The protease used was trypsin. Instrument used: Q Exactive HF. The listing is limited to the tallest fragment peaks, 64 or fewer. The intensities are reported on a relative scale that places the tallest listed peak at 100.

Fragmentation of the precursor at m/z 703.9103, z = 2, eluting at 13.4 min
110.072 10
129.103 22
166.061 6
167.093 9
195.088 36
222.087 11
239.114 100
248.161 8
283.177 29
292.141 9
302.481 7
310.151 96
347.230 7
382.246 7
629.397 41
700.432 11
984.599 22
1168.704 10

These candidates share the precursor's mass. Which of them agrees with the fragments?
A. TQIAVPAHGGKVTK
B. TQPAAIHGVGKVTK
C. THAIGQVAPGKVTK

THAIGQVAPGKVTK, choice C.

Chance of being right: 99%
Assignments:
248.161  y2+
347.230  y3+
629.397  y6+
700.432  y7+
984.599  y10+
1168.704  y12+
239.114  b2+
310.151  b3+
129.103  y1-H2O+
292.141  b3-H2O+
283.177  PGK internal
382.246  PGKV internal
110.072  Imm-H